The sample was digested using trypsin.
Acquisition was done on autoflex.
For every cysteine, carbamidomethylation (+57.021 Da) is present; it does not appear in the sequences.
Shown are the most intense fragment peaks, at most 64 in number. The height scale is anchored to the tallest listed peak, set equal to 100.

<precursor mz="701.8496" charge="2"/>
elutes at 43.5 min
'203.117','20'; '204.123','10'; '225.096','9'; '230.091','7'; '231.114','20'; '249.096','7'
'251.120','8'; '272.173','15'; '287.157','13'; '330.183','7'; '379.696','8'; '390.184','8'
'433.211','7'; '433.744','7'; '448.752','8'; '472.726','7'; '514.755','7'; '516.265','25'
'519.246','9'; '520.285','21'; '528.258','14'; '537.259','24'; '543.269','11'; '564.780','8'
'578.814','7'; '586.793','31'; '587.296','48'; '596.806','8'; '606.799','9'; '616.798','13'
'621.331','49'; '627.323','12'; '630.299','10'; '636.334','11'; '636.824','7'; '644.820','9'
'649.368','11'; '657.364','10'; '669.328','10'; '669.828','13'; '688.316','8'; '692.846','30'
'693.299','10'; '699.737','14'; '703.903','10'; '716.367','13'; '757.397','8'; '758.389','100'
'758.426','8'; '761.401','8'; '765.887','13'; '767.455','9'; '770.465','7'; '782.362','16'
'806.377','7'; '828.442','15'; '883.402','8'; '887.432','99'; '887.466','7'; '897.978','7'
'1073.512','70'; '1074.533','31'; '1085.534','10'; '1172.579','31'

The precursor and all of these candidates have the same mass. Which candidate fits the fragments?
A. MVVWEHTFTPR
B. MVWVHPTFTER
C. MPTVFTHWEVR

It is A, MVVWEHTFTPR. A count of matched b and y ions gives 15 for A, 6 for B and 1 for C.

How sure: confident, 99%
Ion assignments:
b2	231.11
y2	272.17
b3	330.18
y6(2+)	379.70
b4	516.27
y4	520.29
y8-18(2+)	528.26
y8(2+)	537.26
y9(2+)	586.79
y5	621.33
y10-18(2+)	627.32
precursor-18(2+)	692.85
y6	758.39
b6	782.36
b7	883.40
y7	887.43
y8	1073.51
y9	1172.58